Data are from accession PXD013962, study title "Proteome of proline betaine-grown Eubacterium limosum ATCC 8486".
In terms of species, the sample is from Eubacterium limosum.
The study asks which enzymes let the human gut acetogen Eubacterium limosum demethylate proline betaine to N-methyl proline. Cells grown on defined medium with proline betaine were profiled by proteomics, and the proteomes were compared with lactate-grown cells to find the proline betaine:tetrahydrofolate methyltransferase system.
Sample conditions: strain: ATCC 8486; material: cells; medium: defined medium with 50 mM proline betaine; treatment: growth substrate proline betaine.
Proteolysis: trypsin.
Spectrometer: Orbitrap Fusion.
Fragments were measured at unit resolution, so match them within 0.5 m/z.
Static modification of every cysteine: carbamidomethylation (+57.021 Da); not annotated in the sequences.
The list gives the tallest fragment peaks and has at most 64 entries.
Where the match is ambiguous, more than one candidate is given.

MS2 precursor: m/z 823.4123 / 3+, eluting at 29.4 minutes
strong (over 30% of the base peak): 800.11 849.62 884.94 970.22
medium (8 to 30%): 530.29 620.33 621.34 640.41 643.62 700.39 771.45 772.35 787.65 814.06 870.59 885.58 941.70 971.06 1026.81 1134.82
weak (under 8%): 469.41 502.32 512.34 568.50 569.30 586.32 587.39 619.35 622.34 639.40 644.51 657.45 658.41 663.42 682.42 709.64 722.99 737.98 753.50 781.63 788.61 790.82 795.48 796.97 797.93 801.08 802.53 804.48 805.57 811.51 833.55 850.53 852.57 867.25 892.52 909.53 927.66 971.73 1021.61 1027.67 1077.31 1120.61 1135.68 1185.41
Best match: VTDTLGLAVGDTTEDGKFSVDATR (near certain, 99%)
Chemical formula: C104H170N28O41
Bond coverage: 10 of 23
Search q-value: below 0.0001
Order not shown by the fragments: V1-T2, D3-T4, D11-T12, T13-K17, F18-R24
Interpreted peaks: b5 (530.29); b6-H2O (569.30); b6 (587.39); y12²⁺ (663.42); b7-H2O (682.42); b7 (700.39); b8 (771.45); b8 M+1 (772.35); y7 (795.48); y15²⁺ (800.11); y16²⁺ (849.62); b9 (870.59); y17²⁺ (884.94); b10-H2O (909.53); b10 (927.66); y18²⁺ (941.70); y19²⁺ (970.22); y20²⁺ (1026.81); y22²⁺ (1134.82)